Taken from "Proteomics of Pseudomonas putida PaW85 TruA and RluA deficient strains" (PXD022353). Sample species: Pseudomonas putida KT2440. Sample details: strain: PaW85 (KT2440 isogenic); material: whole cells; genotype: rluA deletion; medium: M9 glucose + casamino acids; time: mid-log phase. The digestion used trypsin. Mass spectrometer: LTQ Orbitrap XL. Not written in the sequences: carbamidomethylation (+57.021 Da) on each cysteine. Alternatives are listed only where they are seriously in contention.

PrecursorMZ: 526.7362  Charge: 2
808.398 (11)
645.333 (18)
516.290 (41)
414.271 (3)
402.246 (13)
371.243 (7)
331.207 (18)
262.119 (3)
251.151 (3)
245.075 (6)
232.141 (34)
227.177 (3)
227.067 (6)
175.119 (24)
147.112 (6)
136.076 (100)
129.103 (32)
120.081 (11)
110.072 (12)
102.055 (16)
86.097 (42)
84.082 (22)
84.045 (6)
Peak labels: y1 at 175.119 | y2 at 232.141 | y3 at 331.207 | y4 at 402.246 | y5 at 516.290 | y6 at 645.333 | y7 at 808.398 | b2 at 245.075 | b2-H2O at 227.067 | a1 at 102.055 | imm(E-H2O) at 84.045 | imm(Y) at 136.076
Candidate: EDYENAVGR - very strong, 99%
PTMs: none
Elemental formula: C43H65N13O18
Calculated mass: 1051.4571 Da
Explained intensity: 67%
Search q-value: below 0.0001
Observed mass: 1051.458 Da
Order taken from the database: E1-D2